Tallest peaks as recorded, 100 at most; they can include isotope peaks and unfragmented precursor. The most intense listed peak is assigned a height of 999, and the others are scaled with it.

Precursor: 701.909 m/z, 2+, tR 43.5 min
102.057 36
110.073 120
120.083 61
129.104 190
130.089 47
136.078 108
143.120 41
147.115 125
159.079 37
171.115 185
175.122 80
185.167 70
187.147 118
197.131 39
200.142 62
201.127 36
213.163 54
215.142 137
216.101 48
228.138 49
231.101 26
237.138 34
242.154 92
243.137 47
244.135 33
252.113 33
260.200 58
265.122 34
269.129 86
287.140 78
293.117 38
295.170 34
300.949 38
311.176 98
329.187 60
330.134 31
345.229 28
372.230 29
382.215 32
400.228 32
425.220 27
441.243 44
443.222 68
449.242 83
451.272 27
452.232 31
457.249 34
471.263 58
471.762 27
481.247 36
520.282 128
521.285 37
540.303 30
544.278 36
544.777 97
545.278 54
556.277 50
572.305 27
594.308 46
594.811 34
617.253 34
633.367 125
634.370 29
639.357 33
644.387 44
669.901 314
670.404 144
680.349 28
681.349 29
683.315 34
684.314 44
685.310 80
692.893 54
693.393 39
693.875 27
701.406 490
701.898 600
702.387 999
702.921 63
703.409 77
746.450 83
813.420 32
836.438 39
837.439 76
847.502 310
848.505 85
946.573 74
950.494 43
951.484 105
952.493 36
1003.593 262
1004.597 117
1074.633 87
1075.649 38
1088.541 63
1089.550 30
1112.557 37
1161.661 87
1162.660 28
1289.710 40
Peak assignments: 147.115: y1+ | 449.242: y5+ | 520.282: y6+ | 633.367: y7+ | 746.450: y8+ | 847.502: y9+ | 946.573: y10+ | 1003.593: y11+ | 1074.633: y12+ | 1161.661: y13+ | 171.115: b2+ | 242.154: b3+ | 329.187: b4+ | 400.228: b5+ | 457.249: b6+ | 129.104: y1-H2O+ | 130.089: y1-NH3+ | 311.176: b4-H2O+ | 382.215: b5-H2O+ | 639.357: b8-H2O+ | 143.120: a2+ | 372.230: a5+ | 216.101: internal GAS | 228.138: internal AGV | 287.140: internal GASA | 521.285: y6+ 13C | 634.370: y7+ 13C | 848.505: y9+ 13C | 1004.597: y11+ 13C | 1162.660: y13+ 13C
Putative peptide: IGASAGVTIIAGGTSK, high, 99%
Elemental formula: C60H107N17O21
Bonds covered: 11 of 15
Measured neutral mass: 1401.803 Da
Stretches of unproven order: I1-G2, G12-S15

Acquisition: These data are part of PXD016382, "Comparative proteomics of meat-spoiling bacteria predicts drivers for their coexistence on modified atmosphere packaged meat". Conditions of this sample: material: bacterial cells; medium: meat simulation medium; time: exponential growth phase. Proteolysis was carried out with trypsin. The mass spectrometer used was Q Exactive HF-X, with HCD as the fragmentation method.